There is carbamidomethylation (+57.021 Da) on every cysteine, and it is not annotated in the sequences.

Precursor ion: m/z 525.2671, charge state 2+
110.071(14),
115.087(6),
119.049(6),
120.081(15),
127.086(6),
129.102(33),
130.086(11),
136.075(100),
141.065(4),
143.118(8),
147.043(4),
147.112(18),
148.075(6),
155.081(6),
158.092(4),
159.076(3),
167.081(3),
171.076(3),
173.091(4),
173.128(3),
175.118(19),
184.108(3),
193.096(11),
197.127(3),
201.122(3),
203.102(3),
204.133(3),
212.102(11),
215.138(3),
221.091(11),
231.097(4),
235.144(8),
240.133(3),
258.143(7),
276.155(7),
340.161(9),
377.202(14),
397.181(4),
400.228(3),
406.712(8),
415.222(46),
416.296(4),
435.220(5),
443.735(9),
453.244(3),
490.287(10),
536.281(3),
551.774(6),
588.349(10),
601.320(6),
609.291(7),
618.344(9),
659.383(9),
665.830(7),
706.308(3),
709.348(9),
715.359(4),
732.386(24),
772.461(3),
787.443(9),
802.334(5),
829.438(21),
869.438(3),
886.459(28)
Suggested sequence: YGPNQLTEK
Est. probability: 0.99
Chemical formula: C46H72N12O16; Bond coverage: 8 of 8; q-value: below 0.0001; Protein's organism: Phaeodactylum tricornutum; Precursor neutral mass: 1048.520 Da
Peaks accounted for:
ion	m/z
imm. Y	136.075
y7^2	415.222
y1-18	129.102
y8	886.459
y6	732.386
y7	829.438
y1	147.112
y3	377.202
a2	193.096
int(PN)	212.102
y1-17	130.086
b2	221.091
y4	490.287
y5	618.344
y8^2	443.735
int(PNQ)	340.161
y7-17^2	406.712
y2-18	258.143
y2	276.155
int(GP)	155.081
y5-17	601.320
int(GP-28)	127.086
y8-17^2	435.220
y6-17	715.359
int(TE)	231.097
int(GPNQ)	397.181
int(PNQL)	453.244
int(PN-28)	184.108
y8-17	869.438
int(TE-28)	203.102
int(LT)	215.138
int(LT-18)	197.127

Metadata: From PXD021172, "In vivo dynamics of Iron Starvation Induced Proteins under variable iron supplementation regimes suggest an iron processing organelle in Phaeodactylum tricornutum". Species sampled: Phaeodactylum tricornutum. Recorded for this sample: material: cells. Protease: trypsin. Measurements were performed with Q Exactive Plus as the instrument.